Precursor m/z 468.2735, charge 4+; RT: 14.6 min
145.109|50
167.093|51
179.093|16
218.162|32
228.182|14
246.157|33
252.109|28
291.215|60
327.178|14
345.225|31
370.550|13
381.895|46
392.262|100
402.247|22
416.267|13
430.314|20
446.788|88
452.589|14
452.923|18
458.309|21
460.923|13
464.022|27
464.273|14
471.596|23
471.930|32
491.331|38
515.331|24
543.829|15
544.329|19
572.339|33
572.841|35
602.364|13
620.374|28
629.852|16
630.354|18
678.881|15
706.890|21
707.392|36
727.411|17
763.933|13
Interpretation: (+144.10)-TVIGPDGH(+57.02)K(+144.10)EVTK(+144.10)
Estimated confidence: 90%
Modified residues: an iTRAQ 4-plex tag on the N-terminus, carbamidomethylation on H8, an iTRAQ 4-plex tag on K9 and an iTRAQ 4-plex tag on K13 | Elemental formula: C74[13C]9H140N21[15N]3O24 | Calculated mass: 1869.0685 Da | Backbone bonds with an ion: 12 of 12 | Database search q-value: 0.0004 | Observed mass: 1869.065 Da | Stretches of unproven order: none
Ion assignments:
y1 291.215
y2 392.262
y3 491.331
y4 620.374
y5(2+) 446.788
y6(2+) 543.829
y7(2+) 572.339
y7(3+) 381.895
y8(2+) 629.852
y9(3+) 452.589
y10(2+) 706.890
y10(3+) 471.596
b1 246.157
b2 345.225
b3 458.309
b4 515.331
b6 727.411
y4-18 602.364
a1 218.162
a3 430.314
precursor-17(4+) 464.022
int. GH(+57.02) 252.109
int. K(+144.10)E 402.247
intact tag 145.109
y9(3+) M+1 452.923
precursor-17(4+) M+1 464.273
y10(3+) M+1 471.930
y6(2+) M+1 544.329
y7(2+) M+1 572.841
y8(2+) M+1 630.354
y10(2+) M+1 707.392

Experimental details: Source species: Homo sapiens. The study examines the proteomic basis of intracranial aneurysm formation, rupture and subsequent cerebral vasospasm. Pooled brain vessel tissue and serum from three patient subgroups with intracranial aneurysm and a control group without cerebrovascular disorder were compared by iTRAQ labelling, with each run holding all four groups. Experimental condition: material: brain vessel tissue; groups in itraq mix: control and three intracranial aneurysm subgroups (pooled). The sample was digested using trypsin. Spectra from LTQ Orbitrap, fragmentation method HCD.